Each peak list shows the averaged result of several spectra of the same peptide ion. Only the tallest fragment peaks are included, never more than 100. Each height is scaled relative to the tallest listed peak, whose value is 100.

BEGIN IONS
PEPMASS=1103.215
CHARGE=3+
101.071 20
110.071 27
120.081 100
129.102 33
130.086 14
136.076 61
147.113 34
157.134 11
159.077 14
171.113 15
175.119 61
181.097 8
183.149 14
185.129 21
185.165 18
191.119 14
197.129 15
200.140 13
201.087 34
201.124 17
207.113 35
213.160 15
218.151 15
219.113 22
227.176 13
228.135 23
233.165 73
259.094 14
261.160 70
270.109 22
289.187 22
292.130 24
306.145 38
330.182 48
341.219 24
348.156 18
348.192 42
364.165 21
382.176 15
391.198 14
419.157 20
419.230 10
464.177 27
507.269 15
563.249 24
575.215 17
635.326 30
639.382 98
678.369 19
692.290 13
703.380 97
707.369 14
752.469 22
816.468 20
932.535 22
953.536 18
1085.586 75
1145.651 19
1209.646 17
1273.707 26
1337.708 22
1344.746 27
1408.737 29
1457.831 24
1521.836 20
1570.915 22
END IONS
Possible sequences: {"LFSFAESAEEN[Deamidated]GYQVIIAGAGGAAHLPGM[Oxidation]IAAK": "90%"}
Modifications: deamidation on N11 and oxidation on M29 | Bonds covered: 12 of 32 | From protein: N5-carboxyaminoimidazole ribonucleotide mutase (purE, P0AG18) | Residues the ladder does not order: L1-F2, F4-I16, G19-A20, G21-A24, P27-I30
Identified fragments:
| m/z | ion |
|---|---|
| 101.071 | imm Q |
| 110.071 | imm H |
| 120.081 | imm F |
| 129.102 | y1-H2O |
| 130.086 | y1-NH3 |
| 136.076 | imm Y |
| 147.113 | y1 |
| 157.134 | IA-CO internal |
| 159.077 | SA internal |
| 185.129 | IA internal |
| 185.165 | VI-CO internal |
| 191.119 | FA-CO internal |
| 200.140 | y2-H2O |
| 201.087 | AE internal |
| 201.124 | y2-NH3 |
| 213.160 | VI internal |
| 218.151 | y2 |
| 219.113 | FA internal |
| 227.176 | II internal |
| 228.135 | QV internal |
| 233.165 | a2 |
| 259.094 | EE internal |
| 261.160 | b2 |
| 289.187 | y3 |
| 292.130 | YQ internal |
| 306.145 | SFA internal |
| 330.182 | b3-H2O |
| 341.219 | QVI internal |
| 348.156 | FAE internal |
| 348.192 | b3 |
| 364.165 | FSF-H2O internal |
| 382.176 | FSF internal |
| 391.198 | YQV internal |
| 464.177 | N[Deamidated]GYQ internal |
| 639.382 | y7-CH4SO |
| 703.380 | y7 |
| 752.469 | y8-CH4SO |
| 816.468 | y8 |
| 953.536 | y9 |
| 1145.651 | y13-CH4SO |
| 1209.646 | y13 |
| 1273.707 | y15-CH4SO |
| 1337.708 | y15 |
| 1344.746 | y16-CH4SO |
| 1408.737 | y16 |
| 1457.831 | y17-CH4SO |
| 1521.836 | y17 |
| 1570.915 | y18-CH4SO |

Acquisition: Biological source: Escherichia coli. Fragment ions were generated by HCD.